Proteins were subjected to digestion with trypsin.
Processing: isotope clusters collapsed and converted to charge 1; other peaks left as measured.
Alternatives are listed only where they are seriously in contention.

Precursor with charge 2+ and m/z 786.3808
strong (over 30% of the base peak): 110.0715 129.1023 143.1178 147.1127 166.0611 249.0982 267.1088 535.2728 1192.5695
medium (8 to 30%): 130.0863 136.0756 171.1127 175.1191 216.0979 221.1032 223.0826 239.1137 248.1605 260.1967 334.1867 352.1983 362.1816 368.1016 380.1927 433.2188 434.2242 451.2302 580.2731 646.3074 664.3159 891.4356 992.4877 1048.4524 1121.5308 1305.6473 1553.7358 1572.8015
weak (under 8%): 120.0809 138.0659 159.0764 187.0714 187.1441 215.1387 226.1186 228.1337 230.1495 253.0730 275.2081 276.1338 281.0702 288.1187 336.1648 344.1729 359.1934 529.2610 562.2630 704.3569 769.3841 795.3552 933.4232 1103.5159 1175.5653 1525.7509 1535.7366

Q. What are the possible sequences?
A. [Formyl]-HTLAETNIETGETK (confidence 0.90)

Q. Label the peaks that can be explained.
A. immonium H 110.0715, y1-H2O 129.1023, y1-NH3 130.0863, a1 138.0659, y1 147.1127, internal TG 159.0764, b1 166.0611, internal GE 187.0714, internal TL-CO 187.1441, internal TL 215.1387, internal TN 216.0979, internal NI 228.1337, y2-H2O 230.1495, a2 239.1137, y2 248.1605, b2-H2O 249.0982, b2 267.1088, internal ETG 288.1187, a3 352.1983, y3-H2O 359.1934, b3-H2O 362.1816, b3 380.1927, b4-H2O 433.2188, y4 434.2242, b4 451.2302, y5 535.2728, b5-H2O 562.2630, b5 580.2731, y6-H2O 646.3074, y6 664.3159, b7 795.3552, y8 891.4356, y9 992.4877, y10-H2O 1103.5159, y10 1121.5308, y11 1192.5695, y12 1305.6473

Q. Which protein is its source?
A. Succinate dehydrogenase [ubiquinone] flavoprotein subunit, mitochondrial (LOC118271964, A0A9R0D881, Spodoptera frugiperda), residues 617 to 630 (not unique: other genes encoding it, 1).